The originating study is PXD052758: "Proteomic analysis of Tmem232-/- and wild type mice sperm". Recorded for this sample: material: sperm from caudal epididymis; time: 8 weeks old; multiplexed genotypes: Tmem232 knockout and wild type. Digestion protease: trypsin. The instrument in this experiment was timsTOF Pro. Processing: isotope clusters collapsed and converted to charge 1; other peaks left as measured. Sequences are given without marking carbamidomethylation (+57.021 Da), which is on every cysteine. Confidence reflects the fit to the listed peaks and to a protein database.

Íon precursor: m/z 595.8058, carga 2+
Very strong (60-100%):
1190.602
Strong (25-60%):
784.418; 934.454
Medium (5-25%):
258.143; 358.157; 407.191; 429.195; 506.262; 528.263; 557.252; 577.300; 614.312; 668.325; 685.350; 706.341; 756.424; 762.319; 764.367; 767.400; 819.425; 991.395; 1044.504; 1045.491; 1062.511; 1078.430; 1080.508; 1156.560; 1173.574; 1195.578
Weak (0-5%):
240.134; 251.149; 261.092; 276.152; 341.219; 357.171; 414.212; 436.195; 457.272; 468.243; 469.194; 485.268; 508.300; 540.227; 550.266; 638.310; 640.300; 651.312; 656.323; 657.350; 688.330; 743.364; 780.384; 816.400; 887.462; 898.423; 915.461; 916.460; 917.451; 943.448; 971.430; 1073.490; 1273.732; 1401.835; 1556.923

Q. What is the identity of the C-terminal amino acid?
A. K (lysine).

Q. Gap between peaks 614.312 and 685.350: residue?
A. They sit 71.038 apart, and that matches alanine (A) (residue mass 71.037).

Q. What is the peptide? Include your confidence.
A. KQDIEAVMEK [very strong, 99%]

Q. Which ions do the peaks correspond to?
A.
b2-NH3: 240.134
y2-H2O: 258.143
internal ME: 261.092
y2: 276.152
internal DIE: 358.157
y3: 407.191
internal DIEA: 429.195
a4: 457.272
b4-NH3: 468.243
b4: 485.268
y4: 506.262
y5: 577.300
b5: 614.312
a6: 657.350
b6-NH3: 668.325
b6: 685.350
y6-H2O: 688.330
y6: 706.341
a7: 756.424
b7: 784.418
y7: 819.425
a8: 887.462
b8-NH3: 898.423
b8: 915.461
b8 isotope: 916.460
y8: 934.454
b9: 1044.504
y9-NH3: 1045.491
y9: 1062.511
p: 1190.602

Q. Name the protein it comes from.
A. Golgi-associated RAB2B interactor protein 3 (Garin3, Q5STT6), residues 631 to 640.